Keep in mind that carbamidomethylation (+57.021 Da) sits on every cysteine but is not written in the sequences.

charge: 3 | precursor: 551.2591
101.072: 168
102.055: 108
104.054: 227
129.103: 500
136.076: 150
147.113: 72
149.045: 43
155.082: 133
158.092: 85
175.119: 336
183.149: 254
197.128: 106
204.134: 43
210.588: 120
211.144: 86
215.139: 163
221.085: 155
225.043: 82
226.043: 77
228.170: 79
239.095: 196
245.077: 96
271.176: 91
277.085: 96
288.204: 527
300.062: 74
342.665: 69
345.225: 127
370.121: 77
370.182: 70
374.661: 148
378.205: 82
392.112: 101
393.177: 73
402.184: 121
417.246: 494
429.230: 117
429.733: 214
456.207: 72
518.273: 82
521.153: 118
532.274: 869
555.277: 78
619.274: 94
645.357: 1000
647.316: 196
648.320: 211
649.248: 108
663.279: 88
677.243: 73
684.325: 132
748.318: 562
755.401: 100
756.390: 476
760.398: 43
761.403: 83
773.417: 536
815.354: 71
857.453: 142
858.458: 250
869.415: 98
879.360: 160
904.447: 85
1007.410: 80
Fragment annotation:
y1 +R	175.119
y2 +L	288.204
y3 +E	417.246
y4 +D	532.274
y5 +L	645.357
y6 +Q	773.417
y7 +M	904.447
b2 +VK	228.170
b5 +DEM(ox)	619.274
b6 +E	748.318
b6 2+	374.661
b7 +M	879.360
b8 +Q	1007.410
y1-NH3	158.092
y2-NH3	271.176
y6-H2O	755.401
y6-NH3	756.390
y6-H2O 2+	378.205
b2-NH3	211.144
b5-CH4SO	555.277
b6-CH4SO	684.325
int DE	245.077
int EM(ox)	277.085
int DEM(ox)	392.112
int DEM(ox)E	521.153
immonium Q	101.072
immonium E	102.055
immonium M	104.054
Interpretation: VKDEM(ox)EMQLDELR (almost certain, 98%)
Modified residues: oxidation on M5; Monoisotopic mass: 1650.7593 Da; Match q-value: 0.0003; Source protein: PTS system, glucose-like IIBC component (CD630_30890, Q184S5); Residues: 458-470; Taxon: Clostridioides difficile; Order taken from the database: V1-K2, D3-M5

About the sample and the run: Source species: Clostridioides difficile 630. Conditions of this sample: strain: 630; material: spores; extract: total spore proteins, urea 8 M. Peptides were generated by digestion with trypsin. MS instrument: Q Exactive HF | fragmentation: HCD.